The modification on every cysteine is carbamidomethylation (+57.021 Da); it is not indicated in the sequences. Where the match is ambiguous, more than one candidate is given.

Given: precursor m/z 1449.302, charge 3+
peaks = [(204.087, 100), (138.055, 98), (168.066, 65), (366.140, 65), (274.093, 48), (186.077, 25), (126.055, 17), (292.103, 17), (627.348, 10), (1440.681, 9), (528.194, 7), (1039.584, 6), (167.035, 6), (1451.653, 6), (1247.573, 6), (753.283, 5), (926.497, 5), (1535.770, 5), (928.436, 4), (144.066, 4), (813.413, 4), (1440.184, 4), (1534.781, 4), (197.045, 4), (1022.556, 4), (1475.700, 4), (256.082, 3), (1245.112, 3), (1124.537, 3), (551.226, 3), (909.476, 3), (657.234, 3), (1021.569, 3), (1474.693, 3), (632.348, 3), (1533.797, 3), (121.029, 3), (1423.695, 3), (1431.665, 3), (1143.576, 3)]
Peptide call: IESINQQLLPLGNISDNM(ox)DR with an N-glycan of about 2060 Da, composition not settled
Assignment confidence: highly likely, 90%
Matched peaks:
204.087 HexNAc oxonium
138.055 HexNAc fragment oxonium
168.066 HexNAc-2H2O oxonium
366.140 HexHexNAc oxonium
274.093 NeuAc-H2O oxonium
186.077 HexNAc-H2O oxonium
292.103 NeuAc oxonium
528.194 Hex2HexNAc oxonium
1039.584 b9
1247.573 y11
753.283 y6
926.497 b8
144.066 HexNAc fragment oxonium
813.413 b7
1022.556 b9-NH3
1245.112 Y1++
551.226 y4
909.476 b8-NH3
657.234 HexHexNAcNeuAc oxonium
1021.569 b9-H2O
1143.576 Y0++

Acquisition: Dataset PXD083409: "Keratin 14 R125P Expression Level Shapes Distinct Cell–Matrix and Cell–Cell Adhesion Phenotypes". This sample is of Homo sapiens origin. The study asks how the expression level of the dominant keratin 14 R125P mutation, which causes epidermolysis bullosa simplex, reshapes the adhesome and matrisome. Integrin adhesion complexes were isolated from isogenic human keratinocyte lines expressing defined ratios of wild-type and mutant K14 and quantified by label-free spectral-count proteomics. Sample details: material: integrin adhesion complexes from keratinocytes; time: 72 h culture; extract: DTBP-crosslinked integrin adhesion complex isolation, in-gel trypsin digestion. The enzyme used for digestion was trypsin. Measurements were performed with Q Exactive HF as the instrument.